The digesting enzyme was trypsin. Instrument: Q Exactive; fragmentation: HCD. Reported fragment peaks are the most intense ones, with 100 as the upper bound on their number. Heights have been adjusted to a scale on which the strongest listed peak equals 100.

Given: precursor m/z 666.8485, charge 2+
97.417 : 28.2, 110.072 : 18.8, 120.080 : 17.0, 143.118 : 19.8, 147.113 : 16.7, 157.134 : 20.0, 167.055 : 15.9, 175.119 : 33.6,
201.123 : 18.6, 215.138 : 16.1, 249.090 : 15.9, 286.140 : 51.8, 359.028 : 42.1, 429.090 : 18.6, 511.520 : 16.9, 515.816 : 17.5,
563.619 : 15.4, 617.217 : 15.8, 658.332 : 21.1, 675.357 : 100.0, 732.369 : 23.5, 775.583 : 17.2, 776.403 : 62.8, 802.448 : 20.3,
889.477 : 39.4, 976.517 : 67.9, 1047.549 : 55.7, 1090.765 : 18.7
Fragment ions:
* 175.119 = y1 +R
* 675.357 = y5
* 776.403 = y6 +T
* 889.477 = y7 +L
* 976.517 = y8 +S
* 1047.549 = y9 +A
* 286.140 = b3 +DGL
* 658.332 = b7
* 201.123 = internal-SL
* 215.138 = internal-LT
* 120.080 = imm. F
Best match: DGLASLTPQQFR
Probability correct: 99%
Chemical formula: C58H93N17O19
Monoisotopic mass: 1331.6834 Da
Explained intensity: 59%
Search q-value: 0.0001
Order not fixed by the main ion series: D1-L3, P8-F11